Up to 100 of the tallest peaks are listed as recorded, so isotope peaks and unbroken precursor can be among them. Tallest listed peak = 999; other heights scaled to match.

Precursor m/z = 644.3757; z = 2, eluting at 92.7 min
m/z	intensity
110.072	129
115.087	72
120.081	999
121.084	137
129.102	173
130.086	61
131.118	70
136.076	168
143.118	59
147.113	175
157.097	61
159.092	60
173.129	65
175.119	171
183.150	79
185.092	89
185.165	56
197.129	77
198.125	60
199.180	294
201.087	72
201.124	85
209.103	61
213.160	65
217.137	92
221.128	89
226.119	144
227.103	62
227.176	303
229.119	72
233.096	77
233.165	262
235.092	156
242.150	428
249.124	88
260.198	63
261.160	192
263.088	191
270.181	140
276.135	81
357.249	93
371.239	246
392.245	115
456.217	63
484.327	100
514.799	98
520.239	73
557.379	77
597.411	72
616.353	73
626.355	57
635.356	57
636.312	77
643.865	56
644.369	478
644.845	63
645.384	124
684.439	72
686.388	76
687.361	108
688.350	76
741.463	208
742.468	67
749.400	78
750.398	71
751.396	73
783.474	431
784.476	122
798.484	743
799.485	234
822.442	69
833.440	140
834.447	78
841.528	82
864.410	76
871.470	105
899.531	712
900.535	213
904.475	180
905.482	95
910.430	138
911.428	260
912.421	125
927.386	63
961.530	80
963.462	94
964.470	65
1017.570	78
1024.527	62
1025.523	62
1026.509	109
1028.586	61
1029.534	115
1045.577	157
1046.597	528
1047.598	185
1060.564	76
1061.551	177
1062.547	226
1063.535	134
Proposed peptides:
1. AGIFTGGSLLPVR: 0.99
Theoretical neutral mass: 1286.7347 Da | Share of listed intensity explained: 36% | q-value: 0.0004 | Source protein: Macrophage-expressed gene 1 protein (Mpeg1, Q9WV57) | Protein positions: 577-589 | Protein's organism: Rattus norvegicus
Fragment annotation: 120.081 -> Imm-F, 121.084 -> Imm-F 13C, 175.119 -> y1, 242.150 -> b3, 371.239 -> y3, 484.327 -> y4, 514.799 -> y10-H2O(2+), 597.411 -> y5, 684.439 -> y6, 741.463 -> y7, 742.468 -> y7 13C, 798.484 -> y8, 799.485 -> y8 13C, 899.531 -> y9, 900.535 -> y9 13C, 1028.586 -> y10-H2O, 1046.597 -> y10, 1047.598 -> y10 13C

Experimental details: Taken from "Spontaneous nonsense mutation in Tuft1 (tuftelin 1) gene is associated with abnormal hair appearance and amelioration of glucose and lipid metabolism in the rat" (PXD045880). Sample: Rattus norvegicus. Recorded for this sample: strain: BXH6 recombinant inbred; material: liver; genotype: wild type. The digesting enzyme was trypsin. How were the spectra acquired? On Orbitrap Exploris 480, using HCD.